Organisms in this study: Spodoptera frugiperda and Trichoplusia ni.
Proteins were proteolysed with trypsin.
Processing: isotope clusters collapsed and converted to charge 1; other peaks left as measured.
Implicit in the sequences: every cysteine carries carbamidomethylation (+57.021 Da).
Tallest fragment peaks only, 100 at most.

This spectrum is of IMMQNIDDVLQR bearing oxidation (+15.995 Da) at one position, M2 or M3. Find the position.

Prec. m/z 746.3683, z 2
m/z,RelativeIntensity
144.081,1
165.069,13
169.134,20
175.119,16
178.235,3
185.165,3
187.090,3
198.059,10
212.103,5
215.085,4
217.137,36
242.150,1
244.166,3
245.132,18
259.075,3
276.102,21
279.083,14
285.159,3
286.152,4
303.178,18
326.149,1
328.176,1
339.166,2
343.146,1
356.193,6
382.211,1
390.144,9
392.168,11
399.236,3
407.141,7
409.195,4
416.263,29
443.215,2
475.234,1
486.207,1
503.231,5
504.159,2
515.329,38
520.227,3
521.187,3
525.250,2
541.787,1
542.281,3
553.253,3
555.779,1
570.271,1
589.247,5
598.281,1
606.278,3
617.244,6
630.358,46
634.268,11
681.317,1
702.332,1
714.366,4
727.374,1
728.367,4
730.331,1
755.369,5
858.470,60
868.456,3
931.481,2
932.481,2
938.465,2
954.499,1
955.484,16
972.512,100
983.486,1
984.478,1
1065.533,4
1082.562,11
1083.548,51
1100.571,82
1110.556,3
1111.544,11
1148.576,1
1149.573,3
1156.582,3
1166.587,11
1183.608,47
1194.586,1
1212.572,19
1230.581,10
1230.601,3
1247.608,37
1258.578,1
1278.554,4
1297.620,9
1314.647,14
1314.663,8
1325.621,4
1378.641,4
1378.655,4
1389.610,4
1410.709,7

The location is M3: IMM[Oxidation]QNIDDVLQR. Agreement with b2 at 245.132 and y10 at 1247.608 is found for M3 but not for M2.

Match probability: 99%
Identified fragments: 175.119: y1 | 217.137: a2 | 242.150: internal LQ | 245.132: b2 | 276.102: internal M[Oxidation]Q | 279.083: internal MM[Oxidation] | 286.152: y2-NH3 | 303.178: y2 | 356.193: internal QNI | 390.144: internal M[Oxidation]QN | 392.168: b3 | 399.236: y3-NH3 | 407.141: internal MM[Oxidation]Q | 416.263: y3 | 443.215: internal IDDV | 503.231: internal M[Oxidation]QNI | 515.329: y4 | 520.227: b4 | 521.187: internal MM[Oxidation]QN | 541.787: y9-H2O 2+ | 542.281: y9-NH3 2+ | 570.271: b5-CH4SO | 606.278: a5 | 617.244: b5-NH3 | 630.358: y5 | 634.268: b5 | 681.317: y11-NH3 2+ | 714.366: parent-CH4SO 2+ | 727.374: y6-H2O | 730.331: b6-NH3 | 858.470: y7 | 954.499: y8-H2O | 955.484: y8-NH3 | 972.512: y8 | 1082.562: y9-H2O | 1083.548: y9-NH3 | 1100.571: y9 | 1183.608: y10-CH4SO | 1230.581: y10-NH3 | 1247.608: y10 | 1314.647: y11-CH4SO | 1378.641: y11